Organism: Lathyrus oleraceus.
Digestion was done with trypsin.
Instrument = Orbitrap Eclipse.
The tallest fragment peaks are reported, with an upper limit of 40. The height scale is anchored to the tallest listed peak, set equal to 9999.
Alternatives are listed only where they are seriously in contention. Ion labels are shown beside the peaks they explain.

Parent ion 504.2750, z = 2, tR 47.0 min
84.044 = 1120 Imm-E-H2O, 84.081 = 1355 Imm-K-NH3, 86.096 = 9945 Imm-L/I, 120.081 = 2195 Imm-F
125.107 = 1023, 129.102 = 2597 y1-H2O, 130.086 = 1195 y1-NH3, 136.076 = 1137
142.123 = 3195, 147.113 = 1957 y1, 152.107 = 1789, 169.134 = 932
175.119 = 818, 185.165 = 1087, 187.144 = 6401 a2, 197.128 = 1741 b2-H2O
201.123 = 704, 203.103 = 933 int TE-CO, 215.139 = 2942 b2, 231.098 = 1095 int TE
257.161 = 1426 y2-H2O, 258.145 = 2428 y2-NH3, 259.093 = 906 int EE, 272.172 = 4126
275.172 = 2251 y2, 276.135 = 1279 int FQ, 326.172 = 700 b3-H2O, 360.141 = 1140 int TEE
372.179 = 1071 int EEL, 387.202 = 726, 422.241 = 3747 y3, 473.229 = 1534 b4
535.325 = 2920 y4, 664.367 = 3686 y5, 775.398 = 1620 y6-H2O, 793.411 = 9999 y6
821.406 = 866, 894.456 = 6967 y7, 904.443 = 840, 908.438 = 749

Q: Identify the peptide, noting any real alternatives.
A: LTEELFQK (99%)

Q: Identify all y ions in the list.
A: y1, y2, y3, y4, y5, y6 and y7.